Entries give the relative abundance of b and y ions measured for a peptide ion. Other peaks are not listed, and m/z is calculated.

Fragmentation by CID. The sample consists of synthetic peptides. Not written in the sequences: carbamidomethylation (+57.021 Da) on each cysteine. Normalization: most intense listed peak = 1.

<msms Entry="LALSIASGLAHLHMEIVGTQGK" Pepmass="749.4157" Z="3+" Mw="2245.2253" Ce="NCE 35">
<mass>295.169 298.213 332.193 351.711 385.245 416.232 433.241 481.752 490.262 498.329 517.803 550.282 569.366 574.345 589.330 606.824 642.875 656.398 675.353 702.414 710.872 713.419 767.414 772.916 795.925 826.503 829.458 831.457 839.441 874.959 878.993 897.540 907.503 931.501 962.498 975.017 1022.056 1031.559 1034.599 1050.567 1067.078 1099.556 1147.683 1212.641 1284.742 1349.699 1756.978</mass>
<intensity>0.01 0.01 0.01 0.01 0.04 0.02 0.01 0.02 0.06 0.03 0.01 0.05 0.03 0.03 0.07 0.04 0.09 0.03 0.14 0.03 0.10 0.05 0.04 0.05 0.25 0.02 0.10 0.05 0.41 1.00 0.05 0.03 0.04 0.34 0.06 0.48 0.03 0.20 0.02 0.06 0.02 0.03 0.05 0.01 0.01 0.01 0.01</intensity>
<assignment>"y6++" "b3" "y3" "y7++" "b4" "y8++" "y4" "y9++" "y5" "b5" "b11++" "y10++" "b6" "b12++" "y6" "y11++" "b13++" "b7" "y12++" "y7" "y13++" "b8" "y14++" "b15++" "y15++" "b9" "b16++" "y8" "y16++" "y17++" "b17++" "b10" "b18++" "y18++" "y9" "y19++" "b20++" "y20++" "b11" "b21++" "y21++" "y10" "b12" "y11" "b13" "y12" "b17"</assignment>
</msms>

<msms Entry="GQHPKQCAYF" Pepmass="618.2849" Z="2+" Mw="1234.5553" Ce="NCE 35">
<mass>186.087 323.146 329.150 400.187 408.689 418.695 420.199 454.214 457.215 525.745 535.745 548.294 560.217 589.774 676.353 688.276 816.371 836.383 907.420 913.424 1050.483 1070.484</mass>
<intensity>0.01 0.17 0.11 0.01 0.01 0.02 0.02 0.11 0.02 0.56 1.00 0.02 0.03 0.01 0.02 0.01 0.03 0.03 0.18 0.40 0.04 0.01</intensity>
<assignment>"b2" "b3" "y2" "y3" "y6++" "b7++" "b4" "b8++" "y7++" "y8++" "b9++" "b5" "y4" "y9++" "b6" "y5" "y6" "b7" "b8" "y7" "y8" "b9"</assignment>
</msms>

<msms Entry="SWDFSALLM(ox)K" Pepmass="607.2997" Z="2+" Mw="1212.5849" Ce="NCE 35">
<mass>274.119 294.148 296.180 339.696 389.146 407.232 413.231 470.744 520.316 536.214 563.784 591.353 623.246 678.385 694.283 807.367 825.454 920.451 940.481 1067.487 1126.560</mass>
<intensity>0.29 0.06 0.01 0.01 0.24 0.14 0.01 0.01 0.19 0.11 0.07 0.18 0.06 0.34 0.06 0.07 0.34 0.06 1.00 0.09 0.01</intensity>
<assignment>"b2" "y2" "y5++" "y6++" "b3" "y3" "y7++" "y8++" "y4" "b4" "y9++" "y5" "b5" "y6" "b6" "b7" "y7" "b8" "y8" "b9" "y9"</assignment>
</msms>

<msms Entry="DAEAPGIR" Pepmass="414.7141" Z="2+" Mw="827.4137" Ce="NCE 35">
<mass>175.119 187.071 221.642 257.161 288.203 316.114 321.682 345.224 357.201 387.151 442.277 484.204 513.314 541.225 642.357 654.309 713.394</mass>
<intensity>0.05 0.35 0.08 0.01 0.03 0.34 0.10 0.03 0.02 0.55 1.00 0.01 0.65 0.01 0.56 0.03 0.01</intensity>
<assignment>"y1" "b2" "y4++" "y5++" "y2" "b3" "y6++" "y3" "y7++" "b4" "y4" "b5" "y5" "b6" "y6" "b7" "y7"</assignment>
</msms>

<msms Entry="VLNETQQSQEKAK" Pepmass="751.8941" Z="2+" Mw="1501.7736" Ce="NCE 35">
<mass>213.160 218.150 327.203 346.245 456.245 473.751 475.287 524.275 557.293 588.796 603.346 643.323 645.818 678.841 685.352 690.378 813.410 818.437 900.442 946.495 1028.501 1047.543 1157.543 1176.585 1285.638 1290.628 1356.675 1403.713</mass>
<intensity>0.01 0.03 0.11 0.11 0.08 0.03 0.11 0.11 0.06 0.10 0.09 0.01 1.00 0.03 0.08 0.39 0.09 0.25 0.03 0.24 0.03 0.50 0.11 0.13 0.04 0.18 0.14 0.01</intensity>
<assignment>"b2" "y2" "b3" "y3" "b4" "y8++" "y4" "y9++" "b5" "y10++" "y5" "b11++" "y11++" "b12++" "b6" "y6" "b7" "y7" "b8" "y8" "b9" "y9" "b10" "y10" "b11" "y11" "b12" "y12"</assignment>
</msms>

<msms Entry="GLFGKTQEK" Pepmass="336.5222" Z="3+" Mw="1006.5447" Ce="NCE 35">
<mass>147.113 171.113 252.152 253.134 276.155 302.676 317.182 318.181 345.693 366.706 375.203 404.214 419.227 475.769 503.298 505.262 604.345 690.378 732.404</mass>
<intensity>0.02 0.10 0.01 0.01 0.09 0.02 0.03 0.06 0.08 0.65 0.01 0.01 1.00 0.02 0.01 0.01 0.03 0.01 0.01</intensity>
<assignment>"y1" "b2" "b5++" "y4++" "y2" "b6++" "y5++" "b3" "y6++" "b7++" "b4" "y3" "y7++" "y8++" "b5" "y4" "b6" "y6" "b7"</assignment>
</msms>

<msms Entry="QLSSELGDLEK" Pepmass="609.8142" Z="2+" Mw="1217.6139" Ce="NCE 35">
<mass>242.150 276.155 281.148 329.182 337.690 389.239 402.211 416.214 445.727 504.266 545.257 545.785 561.288 658.341 674.372 715.362 803.415 830.389 890.447 943.473 977.479 1072.516 1090.563</mass>
<intensity>0.09 0.05 0.01 0.02 0.01 0.16 0.01 0.01 0.02 0.12 0.04 0.04 1.00 0.04 0.73 0.01 0.22 0.02 0.20 0.01 0.58 0.04 0.01</intensity>
<assignment>"b2" "y2" "y5++" "b3" "y6++" "y3" "y7++" "b4" "y8++" "y4" "b5" "y10++" "y5" "b6" "y6" "b7" "y7" "b8" "y8" "b9" "y9" "b10" "y10"</assignment>
</msms>

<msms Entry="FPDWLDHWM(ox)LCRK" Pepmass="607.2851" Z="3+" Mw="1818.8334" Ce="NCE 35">
<mass>232.126 245.128 303.214 360.155 362.186 455.225 456.206 463.245 523.755 546.235 549.246 576.329 581.268 622.763 637.810 659.319 679.305 723.364 730.850 759.321 774.346 788.363 836.890 837.371 909.443 911.405 1046.502 1097.484 1161.529 1274.613</mass>
<intensity>0.01 0.08 0.01 0.07 0.01 0.11 0.03 0.03 0.29 0.06 0.08 0.14 0.14 0.01 0.19 0.05 0.02 0.07 0.36 0.09 0.14 1.00 0.57 0.57 0.02 0.06 0.01 0.01 0.01 0.01</intensity>
<assignment>"y3++" "b2" "y2" "b3" "y5++" "y6++" "b7++" "y3" "y7++" "b4" "b8++" "y4" "y8++" "b9++" "y9++" "b5" "b10++" "y5" "y10++" "b11++" "b6" "y11++" "y12++" "b12++" "y6" "b7" "y7" "b8" "y8" "y9"</assignment>
</msms>